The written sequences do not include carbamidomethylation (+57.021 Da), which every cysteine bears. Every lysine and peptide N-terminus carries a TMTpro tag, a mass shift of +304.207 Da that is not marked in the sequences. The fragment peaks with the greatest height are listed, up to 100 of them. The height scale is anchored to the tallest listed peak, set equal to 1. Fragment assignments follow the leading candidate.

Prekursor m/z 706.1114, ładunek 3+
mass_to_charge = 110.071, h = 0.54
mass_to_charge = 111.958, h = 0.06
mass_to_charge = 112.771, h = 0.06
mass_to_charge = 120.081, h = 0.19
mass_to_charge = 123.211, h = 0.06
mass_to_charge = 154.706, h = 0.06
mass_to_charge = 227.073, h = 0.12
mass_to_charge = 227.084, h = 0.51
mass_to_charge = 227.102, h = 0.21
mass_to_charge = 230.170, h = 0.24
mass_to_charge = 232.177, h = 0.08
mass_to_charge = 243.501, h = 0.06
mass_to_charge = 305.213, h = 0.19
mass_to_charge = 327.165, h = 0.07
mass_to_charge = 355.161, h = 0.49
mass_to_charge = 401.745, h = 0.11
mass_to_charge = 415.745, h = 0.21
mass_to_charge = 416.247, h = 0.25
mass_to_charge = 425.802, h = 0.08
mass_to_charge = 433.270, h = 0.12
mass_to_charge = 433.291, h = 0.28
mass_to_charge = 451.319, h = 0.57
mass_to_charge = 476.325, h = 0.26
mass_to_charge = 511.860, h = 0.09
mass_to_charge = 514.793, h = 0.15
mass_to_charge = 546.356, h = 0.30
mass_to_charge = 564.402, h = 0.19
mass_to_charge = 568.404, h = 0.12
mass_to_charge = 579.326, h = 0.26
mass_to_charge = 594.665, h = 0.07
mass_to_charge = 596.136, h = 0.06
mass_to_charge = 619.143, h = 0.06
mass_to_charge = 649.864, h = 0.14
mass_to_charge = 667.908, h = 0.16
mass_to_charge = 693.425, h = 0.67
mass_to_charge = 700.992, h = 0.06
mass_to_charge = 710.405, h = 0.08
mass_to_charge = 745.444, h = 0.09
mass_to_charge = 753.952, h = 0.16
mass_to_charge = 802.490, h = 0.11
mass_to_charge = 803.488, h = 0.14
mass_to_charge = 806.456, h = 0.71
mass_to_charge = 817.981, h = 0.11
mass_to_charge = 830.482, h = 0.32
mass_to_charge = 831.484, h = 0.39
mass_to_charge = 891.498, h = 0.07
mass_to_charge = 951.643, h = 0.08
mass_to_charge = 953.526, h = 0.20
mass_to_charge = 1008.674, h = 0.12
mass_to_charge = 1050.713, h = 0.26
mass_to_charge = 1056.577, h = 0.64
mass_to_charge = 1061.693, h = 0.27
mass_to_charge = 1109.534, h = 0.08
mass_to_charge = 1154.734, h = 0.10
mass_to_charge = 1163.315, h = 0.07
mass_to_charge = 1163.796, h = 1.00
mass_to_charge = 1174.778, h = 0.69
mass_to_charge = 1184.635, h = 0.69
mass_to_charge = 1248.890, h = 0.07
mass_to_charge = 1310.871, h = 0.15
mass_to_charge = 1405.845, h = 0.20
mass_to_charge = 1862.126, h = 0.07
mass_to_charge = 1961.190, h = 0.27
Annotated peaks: 451.319 (y1 +K); 806.456 (y4 +PEE); 953.526 (y5 +F); 425.802 (b2(2+) +KI); 951.643 (b3 +T); 476.325 (b3(2+)); 1050.713 (b4 +V); 1163.796 (b5 +L); 1310.871 (b6 +F); 120.081 (immonium F); 305.213 (tag ion)
First choice: KITVLFPEEK, probability 99%
Mods: only the fixed ones
Molecular formula: C81[13C]21H169N15[15N]6O25
Matched intensity: 26%
Cleavages seen: 6 of 9
Residues whose order the peaks leave open: K1-I2, P7-E9

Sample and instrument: The proteins had been digested by trypsin. For these measurements the instrument was Orbitrap Exploris 480. Where isotope peaks gave a fragment's charge, it was converted to its singly charged m/z.